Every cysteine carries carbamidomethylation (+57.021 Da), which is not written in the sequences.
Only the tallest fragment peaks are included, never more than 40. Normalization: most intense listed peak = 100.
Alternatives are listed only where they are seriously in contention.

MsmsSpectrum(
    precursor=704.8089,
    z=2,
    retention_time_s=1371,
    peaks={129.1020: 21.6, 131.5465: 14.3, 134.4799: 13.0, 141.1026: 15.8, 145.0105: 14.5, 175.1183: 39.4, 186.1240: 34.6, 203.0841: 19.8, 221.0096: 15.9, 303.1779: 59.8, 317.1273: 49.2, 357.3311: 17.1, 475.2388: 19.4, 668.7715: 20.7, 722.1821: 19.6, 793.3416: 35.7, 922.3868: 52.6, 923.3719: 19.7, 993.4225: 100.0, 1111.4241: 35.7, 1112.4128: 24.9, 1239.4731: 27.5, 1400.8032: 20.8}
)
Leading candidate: MANVAENSSSDQR, confident
PTMs: none | Elemental formula: C53H89N19O24S | Mass error: -1.1 ppm | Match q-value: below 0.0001 | From protein: Bone morphogenetic protein 7 (BMP7, P18075) | Position in protein: 315-327 | Taxon: Homo sapiens | Neutral mass: 1407.603 Da | Order not fixed by the main ion series: M1-A2, N7-D11
Annotated peaks:
m/z 175.1183: y_1
m/z 203.0841: b_2
m/z 303.1779: y_2
m/z 317.1273: b_3
m/z 793.3416: y_7
m/z 922.3868: y_8
m/z 993.4225: y_9

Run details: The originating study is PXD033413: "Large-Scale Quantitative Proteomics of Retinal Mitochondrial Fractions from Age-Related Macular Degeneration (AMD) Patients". Species: Homo sapiens. Experimental condition: material: retinal pigment epithelium, organelle-enriched fraction; clinical group: early AMD (Minnesota Grading System stage 2). The protease used was trypsin. Instrument used: Orbitrap Fusion Lumos.